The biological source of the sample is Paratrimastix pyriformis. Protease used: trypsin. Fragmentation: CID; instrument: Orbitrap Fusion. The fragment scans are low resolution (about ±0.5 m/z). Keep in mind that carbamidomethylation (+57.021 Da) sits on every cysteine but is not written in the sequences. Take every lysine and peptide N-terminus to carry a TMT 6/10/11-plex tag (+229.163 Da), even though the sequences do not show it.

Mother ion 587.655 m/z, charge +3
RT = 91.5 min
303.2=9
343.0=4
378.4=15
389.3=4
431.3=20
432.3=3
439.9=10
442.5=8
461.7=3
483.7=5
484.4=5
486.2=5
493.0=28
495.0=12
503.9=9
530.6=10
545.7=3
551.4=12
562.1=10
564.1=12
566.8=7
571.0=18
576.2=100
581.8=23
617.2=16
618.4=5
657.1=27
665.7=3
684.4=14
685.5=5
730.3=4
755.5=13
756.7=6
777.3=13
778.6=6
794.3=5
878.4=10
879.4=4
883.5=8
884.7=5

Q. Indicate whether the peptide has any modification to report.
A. No, none to report.

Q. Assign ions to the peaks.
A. y2 = 303.2, b5 2+ = 378.4, y6 2+ = 389.3, y3 = 431.3, y3 iso1 = 432.3, y7 2+ = 439.9, b7 2+ = 493.0, y8-H2O 2+ = 495.0, y8 2+ = 503.9, b8-H2O 2+ = 564.1, parent-H2O 3+ = 581.8, y5 = 617.2, y5 iso1 = 618.4, b10-H2O 2+ = 657.1, b4 = 684.4, b4 iso1 = 685.5, b5 = 755.5, b5 iso1 = 756.7, y6 = 777.3, y7 = 878.4, y7 iso1 = 879.4, b6 = 883.5, b6 iso1 = 884.7

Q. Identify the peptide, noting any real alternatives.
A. LVELAQTCSVQQR
Probability correct: 99%

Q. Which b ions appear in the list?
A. b4, b5, b6 and b7.